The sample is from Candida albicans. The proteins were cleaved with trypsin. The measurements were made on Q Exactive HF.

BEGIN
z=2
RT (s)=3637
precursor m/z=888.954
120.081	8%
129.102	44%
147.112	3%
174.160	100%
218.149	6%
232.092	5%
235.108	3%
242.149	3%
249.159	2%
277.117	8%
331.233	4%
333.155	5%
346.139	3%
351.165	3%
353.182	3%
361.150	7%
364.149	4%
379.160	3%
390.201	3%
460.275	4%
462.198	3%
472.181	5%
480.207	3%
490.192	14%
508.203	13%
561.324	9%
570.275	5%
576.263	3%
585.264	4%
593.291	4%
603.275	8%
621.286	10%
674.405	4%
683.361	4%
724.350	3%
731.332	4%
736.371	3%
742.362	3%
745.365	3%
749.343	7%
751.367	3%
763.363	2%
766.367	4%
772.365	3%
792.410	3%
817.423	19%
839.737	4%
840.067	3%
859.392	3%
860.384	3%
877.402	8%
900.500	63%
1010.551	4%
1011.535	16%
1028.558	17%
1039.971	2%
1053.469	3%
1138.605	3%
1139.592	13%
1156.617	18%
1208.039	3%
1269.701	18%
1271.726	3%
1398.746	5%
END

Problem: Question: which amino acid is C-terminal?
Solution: Residue: lysine (K).

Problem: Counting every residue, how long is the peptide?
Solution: Residues: 16.

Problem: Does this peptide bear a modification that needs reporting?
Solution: Nope.

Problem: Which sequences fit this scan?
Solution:
* SGSFELQQPEITEIAK [secure, 99%]

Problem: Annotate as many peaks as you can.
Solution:
ion	m/z
immonium F	120.081
y1-H2O	129.102
y1	147.112
y2	218.149
b3	232.092
int. SF	235.108
int. LQ	242.149
int. FE	277.117
y3	331.233
int. SFE-H2O	346.139
a4	351.165
b4-H2O	361.150
int. SFE	364.149
b4	379.160
int. FEL	390.201
y4	460.275
a5	480.207
b5-H2O	490.192
b5	508.203
y5	561.324
int. PEITE	570.275
a6	593.291
b6-H2O	603.275
b6	621.286
y6	674.405
int. PEITEI	683.361
b7-H2O	731.332
b7	749.343
b8-H2O	859.392
b8-NH3	860.384
b8	877.402
y8	900.500
y9-H2O	1010.551
y9-NH3	1011.535
y9	1028.558
y10-H2O	1138.605
y10-NH3	1139.592
y10	1156.617
y11	1269.701
y12	1398.746

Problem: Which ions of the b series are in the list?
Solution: b3, b4, b5, b6, b7 and b8.